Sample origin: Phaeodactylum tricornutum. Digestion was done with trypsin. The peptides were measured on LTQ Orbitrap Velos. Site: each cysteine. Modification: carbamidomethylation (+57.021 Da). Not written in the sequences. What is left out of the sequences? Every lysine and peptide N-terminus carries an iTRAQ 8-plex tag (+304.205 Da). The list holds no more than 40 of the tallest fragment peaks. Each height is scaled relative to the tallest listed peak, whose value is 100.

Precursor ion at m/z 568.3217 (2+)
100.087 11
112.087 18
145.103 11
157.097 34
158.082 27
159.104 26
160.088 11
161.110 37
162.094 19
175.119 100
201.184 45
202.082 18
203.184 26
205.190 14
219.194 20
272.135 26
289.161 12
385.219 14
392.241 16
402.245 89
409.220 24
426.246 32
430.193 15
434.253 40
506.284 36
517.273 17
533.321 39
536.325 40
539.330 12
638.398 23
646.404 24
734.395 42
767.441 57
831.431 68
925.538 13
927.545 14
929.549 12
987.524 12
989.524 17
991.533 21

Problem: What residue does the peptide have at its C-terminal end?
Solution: Arginine, written R.

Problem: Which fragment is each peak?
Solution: 175.119: y1 +R, 289.161: y2 +N, 402.245: y3 +L, 517.273: y4 +D, 392.241: b1 +S, 506.284: b2 +N, 734.395: b4 +ID, 272.135: y2-NH3, 385.219: y3-NH3, 112.087: imm R-NH3

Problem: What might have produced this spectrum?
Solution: SNIDLNR
Match probability: 0.99

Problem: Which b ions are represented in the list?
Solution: b1, b2 and b4.

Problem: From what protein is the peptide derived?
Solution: Large ribosomal subunit protein bL20c (rpl20, A0T0F6), residues 86 to 92.